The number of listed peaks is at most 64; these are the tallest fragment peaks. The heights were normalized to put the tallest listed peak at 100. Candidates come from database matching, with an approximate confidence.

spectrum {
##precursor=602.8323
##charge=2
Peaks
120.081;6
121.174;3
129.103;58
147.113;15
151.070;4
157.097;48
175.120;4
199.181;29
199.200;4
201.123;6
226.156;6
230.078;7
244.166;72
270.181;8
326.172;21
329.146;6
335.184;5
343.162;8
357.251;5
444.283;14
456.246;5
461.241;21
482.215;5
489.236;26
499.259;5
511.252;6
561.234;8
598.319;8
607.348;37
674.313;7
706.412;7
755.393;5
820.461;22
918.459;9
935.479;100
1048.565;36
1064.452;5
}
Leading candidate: (carb)-LIDNVYSLPK [90%]
Molecular formula: C55H89N13O17; Monoisotopic mass: 1203.6499 Da; Error: +0.1 ppm; Share of listed intensity explained: 79%; Backbone bonds with an ion: 9 of 9; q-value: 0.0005; Source protein: glutathione transferase (LOC113497263, A0A7E5VWQ0); Position in protein: 183-192; Protein's organism: Trichoplusia ni; Stretches of unproven order: none
Fragment assignments: y8 935.48, y2 244.17, a1 129.10, b1 157.10, y5 607.35, y9 1048.57, y7 820.46, int. YSLP 461.24, y1 147.11, y4 444.28, y8-17 918.46, int. IDN 343.16, b2 270.18, b5 598.32, int. DN 230.08, y6 706.41, int. SL 201.12, int. DNV 329.15, y2-18 226.16, b4 499.26, y3 357.25, b4-17 482.22

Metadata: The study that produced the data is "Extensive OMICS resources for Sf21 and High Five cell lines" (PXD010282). The study's record names Spodoptera frugiperda and Trichoplusia ni. The sample: strain: High Five; material: cells; extract: tryptic peptides, high pH reversed-phase prefractionated; method: MaxQuant Andromeda peak list, HCD FTMS. Cleavage enzyme: trypsin. Processing: isotope clusters collapsed and converted to charge 1; other peaks left as measured.